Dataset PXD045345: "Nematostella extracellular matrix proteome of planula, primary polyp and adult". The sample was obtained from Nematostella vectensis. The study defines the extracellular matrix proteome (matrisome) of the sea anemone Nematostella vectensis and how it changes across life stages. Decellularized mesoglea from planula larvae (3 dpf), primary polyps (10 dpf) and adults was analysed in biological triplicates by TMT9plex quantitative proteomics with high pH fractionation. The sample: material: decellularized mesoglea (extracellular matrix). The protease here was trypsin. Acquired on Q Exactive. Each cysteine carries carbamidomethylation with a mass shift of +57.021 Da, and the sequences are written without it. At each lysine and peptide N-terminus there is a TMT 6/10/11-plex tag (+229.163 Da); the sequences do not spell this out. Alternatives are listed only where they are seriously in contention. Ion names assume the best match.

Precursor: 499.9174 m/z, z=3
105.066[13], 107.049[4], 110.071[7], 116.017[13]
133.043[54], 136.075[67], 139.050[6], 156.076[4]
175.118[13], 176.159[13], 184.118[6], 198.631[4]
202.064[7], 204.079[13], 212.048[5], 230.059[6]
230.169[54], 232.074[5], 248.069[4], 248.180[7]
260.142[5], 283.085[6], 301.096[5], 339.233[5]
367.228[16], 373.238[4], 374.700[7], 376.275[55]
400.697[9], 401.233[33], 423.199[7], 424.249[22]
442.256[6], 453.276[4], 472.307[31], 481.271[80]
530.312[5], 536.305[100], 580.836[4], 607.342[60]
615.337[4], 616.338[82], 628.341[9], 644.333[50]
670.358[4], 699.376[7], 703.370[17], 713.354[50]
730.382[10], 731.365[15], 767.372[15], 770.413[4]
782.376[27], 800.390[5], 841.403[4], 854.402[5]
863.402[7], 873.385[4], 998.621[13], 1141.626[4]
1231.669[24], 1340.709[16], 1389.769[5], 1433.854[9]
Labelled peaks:
376.28,y1 +K
536.31,y2 +C
607.34,y3 +A
767.37,y4 +C
854.40,y5 +S
367.23,b1 +H
184.12,b1++
424.25,b2 +G
481.27,b3 +G
644.33,b4 +Y
731.37,b5 +S
260.14,y2-NH3++
713.35,b5-H2O
873.39,b6-H2O
339.23,a1
453.28,a3
616.34,a4
703.37,a5
204.08,internal-CA-CO
230.06,internal-SC-H2O
232.07,internal-CA
248.07,internal-SC
110.07,imm H
133.04,imm C(cam)
136.08,imm Y
230.17,tag ion
Best match: HGGYSCACK
ID confidence: 99%
Close rivals: none found
Share of listed intensity explained: 69%
Bond coverage: 8 of 8
Measured neutral mass: 1496.730 Da
Order taken from the database: none